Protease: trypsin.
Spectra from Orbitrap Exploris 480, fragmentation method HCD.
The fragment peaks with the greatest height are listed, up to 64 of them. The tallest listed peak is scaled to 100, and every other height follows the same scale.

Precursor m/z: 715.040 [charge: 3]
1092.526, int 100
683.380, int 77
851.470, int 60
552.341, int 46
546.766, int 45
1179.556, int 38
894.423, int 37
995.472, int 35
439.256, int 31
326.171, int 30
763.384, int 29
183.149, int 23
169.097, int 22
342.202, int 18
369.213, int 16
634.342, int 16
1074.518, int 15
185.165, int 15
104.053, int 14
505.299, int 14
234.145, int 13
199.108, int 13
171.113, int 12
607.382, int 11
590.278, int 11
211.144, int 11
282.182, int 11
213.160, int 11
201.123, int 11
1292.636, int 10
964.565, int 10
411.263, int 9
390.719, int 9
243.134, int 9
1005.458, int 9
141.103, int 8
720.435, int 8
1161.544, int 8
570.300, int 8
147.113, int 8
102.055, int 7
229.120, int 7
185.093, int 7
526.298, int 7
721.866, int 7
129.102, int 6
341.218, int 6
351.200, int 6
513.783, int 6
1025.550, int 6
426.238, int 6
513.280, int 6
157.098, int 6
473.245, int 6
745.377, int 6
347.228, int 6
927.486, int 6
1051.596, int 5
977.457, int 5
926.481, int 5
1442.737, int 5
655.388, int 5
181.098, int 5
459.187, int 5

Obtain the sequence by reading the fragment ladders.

The neutral mass calculated from the precursor m/z 715.040 and charge 3+ is 2142.098 Da.

y-ion ladder, read starting at the C-terminus, from H2O plus a proton (19.018):
y1 147.113: +128.095 = K
y2 234.145: +87.032 = S
y3 347.228: +113.083 = L/I
y5 505.299: +158.071 = tentatively A + S, or G + T, order unknown
y6 634.342: +129.043 = E
y7 763.384: +129.042 = E
y8 894.423: +131.039 = M
y9 995.472: +101.049 = T
y10 1092.526: +97.054 = P
y11 1179.556: +87.030 = S
y12 1292.636: +113.080 = L/I
What remains between the final y ion and the whole peptide (MH+)? 850.47 = an open gap

b ions: N-terminus first, starting mass one proton (1.007):
b2 211.144: +210.137 = tentatively L/I + P, order unknown
b3 326.171: +115.027 = D
b4 439.256: +113.085 = L/I
b5 552.341: +113.085 = L/I
b6 683.380: +131.039 = M
b8 851.470: +168.090 = tentatively A + P, order unknown
b10 1051.596: +200.126 = tentatively L/I + S, or T + V, order unknown

That gives <210.137>DLLM<168.090>LSPTMEE<158.071>LSK; these steps do not settle the rest. Mass does not tell L from I, so L stands for either.

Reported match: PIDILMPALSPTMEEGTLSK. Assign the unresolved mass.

The gap of 210.137 is PI, calculated 210.137.
The gap of 168.090 is PA, calculated 168.090.
The gap of 158.071 is GT, calculated 158.069.
The whole peptide comes to 2142.095 Da, against 2142.098 measured.

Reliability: almost certain, 99%
Matched peaks:
- y1, 147.113
- y2, 234.145
- y3, 347.228
- y5, 505.299
- y6, 634.342
- y7, 763.384
- y8, 894.423
- y9, 995.472
- y10, 1092.526
- y10(2+), 546.766
- y11, 1179.556
- y11(2+), 590.278
- y12, 1292.636
- b2, 211.144
- b3, 326.171
- b4, 439.256
- b5, 552.341
- b6, 683.380
- b8, 851.470
- b10, 1051.596
- y1-H2O, 129.102
- y7-H2O, 745.377
- y9-H2O, 977.457
- y10-H2O, 1074.518
- y11-H2O, 1161.544
- y14-H2O(2+), 721.866
- a2, 183.149
- a4, 411.263
- a6, 655.388
- internal PA-CO, 141.103
- internal SP-CO, 157.098
- internal PA, 169.097
- internal PT-CO, 171.113
- internal PT-H2O, 181.098
- internal SP, 185.093
- internal PT, 199.108
- internal LS, 201.123
- internal ID, 229.120
- internal PAL, 282.182
- internal IDI, 342.202
- internal PALS, 369.213
- internal DILM, 473.245
- immonium E, 102.055
- immonium M, 104.053